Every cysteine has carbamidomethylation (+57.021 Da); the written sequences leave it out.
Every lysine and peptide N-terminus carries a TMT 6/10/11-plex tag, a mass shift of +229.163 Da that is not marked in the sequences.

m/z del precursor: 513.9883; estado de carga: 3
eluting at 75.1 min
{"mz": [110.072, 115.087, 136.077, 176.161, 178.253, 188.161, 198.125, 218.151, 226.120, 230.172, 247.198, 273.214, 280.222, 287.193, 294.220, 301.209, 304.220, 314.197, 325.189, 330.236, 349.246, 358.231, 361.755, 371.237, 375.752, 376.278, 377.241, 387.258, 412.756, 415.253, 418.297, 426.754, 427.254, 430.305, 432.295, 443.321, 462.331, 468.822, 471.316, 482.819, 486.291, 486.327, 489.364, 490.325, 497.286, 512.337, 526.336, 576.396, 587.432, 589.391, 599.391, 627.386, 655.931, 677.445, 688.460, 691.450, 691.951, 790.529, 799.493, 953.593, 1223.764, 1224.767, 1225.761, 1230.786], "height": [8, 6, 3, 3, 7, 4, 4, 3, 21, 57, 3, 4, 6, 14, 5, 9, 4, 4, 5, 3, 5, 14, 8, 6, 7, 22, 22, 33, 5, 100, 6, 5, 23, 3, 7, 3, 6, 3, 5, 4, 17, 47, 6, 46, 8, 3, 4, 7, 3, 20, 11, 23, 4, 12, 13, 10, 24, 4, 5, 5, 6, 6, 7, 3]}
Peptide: FLHPQVVNK (99%)
Modifications: only the fixed ones
Formula: C67[13C]8H120N16[15N]2O16
Matched intensity: 33%
Cleavages seen: 6 of 8
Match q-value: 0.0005
Protein: Transcriptional regulator, CdaR (Dhaf_2070, B8FRW9)
Protein's organism: Desulfitobacterium hafniense
Measured neutral mass: 1538.943 Da
Residues the ladder does not order: P4-Q5, V7-N8
Fragment annotation: 376.278: y1, 589.391: y3, 688.460: y4, 377.241: b1, 490.325: b2, 627.386: b3, 314.197: b3^2, 426.754: b5^2, 799.493: y5-17, 349.246: a1, 462.331: a2, 599.391: a3, 325.189: int. PQV, 110.072: Imm-H, 230.172: cleaved tag

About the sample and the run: The sample was prepared from Desulfitobacterium hafniense DCB-2. Experimental condition: strain: DCB-2; material: cells; extract: OFF-Gel peptide fraction; fraction: 12. The protease here was trypsin. Acquisition details: instrument Orbitrap Fusion Lumos, fragmentation HCD.